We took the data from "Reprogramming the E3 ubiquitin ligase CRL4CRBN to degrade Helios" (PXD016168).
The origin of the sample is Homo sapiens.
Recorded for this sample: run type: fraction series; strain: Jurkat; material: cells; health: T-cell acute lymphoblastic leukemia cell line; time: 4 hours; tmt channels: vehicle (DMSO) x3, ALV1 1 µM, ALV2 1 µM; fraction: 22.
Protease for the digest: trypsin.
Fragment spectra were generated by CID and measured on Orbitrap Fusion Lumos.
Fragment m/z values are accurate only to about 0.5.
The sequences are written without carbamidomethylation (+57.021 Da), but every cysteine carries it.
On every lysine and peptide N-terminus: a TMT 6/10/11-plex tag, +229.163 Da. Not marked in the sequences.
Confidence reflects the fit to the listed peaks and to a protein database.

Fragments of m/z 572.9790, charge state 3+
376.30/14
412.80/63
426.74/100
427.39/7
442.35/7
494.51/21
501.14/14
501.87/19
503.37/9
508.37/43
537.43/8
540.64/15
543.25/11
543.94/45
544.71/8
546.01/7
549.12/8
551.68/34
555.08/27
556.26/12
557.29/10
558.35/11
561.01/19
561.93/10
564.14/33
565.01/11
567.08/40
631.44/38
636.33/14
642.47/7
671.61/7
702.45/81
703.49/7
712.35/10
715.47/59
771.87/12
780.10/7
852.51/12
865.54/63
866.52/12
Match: LVESGHYASQQIR - secure, 99%
Monoisotopic mass: 1715.9158 Da; Mass error: -0.4 ppm; Explained intensity: 58%; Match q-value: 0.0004; Protein match: Triple functional domain protein (TRIO, O75962); Protein's organism: Homo sapiens; Precursor neutral mass: 1715.915 Da; Residues the ladder does not order: L1-V2, E3-G5, S9-I12
Fragment ions: b6^2 at 426.74, b2 at 442.35, y8^2 at 501.87, b7^2 at 508.37, b8^2 at 543.94, parent-H2O^3 at 567.08, y5 at 631.44, b10-H2O^2 at 642.47, y6 at 702.45, y6+i at 703.49, b5 or b11^2 at 715.47, b12^2 at 771.87, b6 at 852.51, y7 at 865.54, y7+i at 866.52